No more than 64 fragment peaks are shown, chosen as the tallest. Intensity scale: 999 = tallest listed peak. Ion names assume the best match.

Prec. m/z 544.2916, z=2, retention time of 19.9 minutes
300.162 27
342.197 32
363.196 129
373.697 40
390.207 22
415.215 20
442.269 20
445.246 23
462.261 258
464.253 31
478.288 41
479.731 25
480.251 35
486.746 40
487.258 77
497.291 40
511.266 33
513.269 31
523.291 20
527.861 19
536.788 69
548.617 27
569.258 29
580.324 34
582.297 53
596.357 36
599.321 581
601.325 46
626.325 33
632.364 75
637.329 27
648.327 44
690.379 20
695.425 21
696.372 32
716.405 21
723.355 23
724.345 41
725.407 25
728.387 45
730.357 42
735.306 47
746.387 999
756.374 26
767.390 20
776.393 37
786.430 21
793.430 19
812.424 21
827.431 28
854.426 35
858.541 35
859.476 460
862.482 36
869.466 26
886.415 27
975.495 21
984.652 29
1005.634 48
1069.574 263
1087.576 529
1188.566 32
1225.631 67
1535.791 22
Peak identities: y3 +STR 363.196, y4 +V 462.261, y5 +H 599.321, y5^2 300.162, y6 +F 746.387, y6^2 373.697, y7 +I 859.476, b3 +EVI 342.197, b5 +FH 626.325, b7 +VS 812.424, y5-17 582.297, y6-18 728.387, precursor 1087.576
Best hit: EVIFHVSTR
Est. probability: 0.99
Not ruled out: none close
Molecular formula: C49H78N14O14
Monoisotopic mass: 1086.5822 Da
Mass error: -12.4 ppm
Matched intensity: 62%
Bond coverage: 6 of 8
Order not shown by the fragments: E1-V2, T8-R9

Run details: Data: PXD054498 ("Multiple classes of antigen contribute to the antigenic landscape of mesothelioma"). Sampled organism(s): Homo sapiens. Prep note: protease digestion skipped. The peptides were measured on Bruker Daltonics timsTOF series.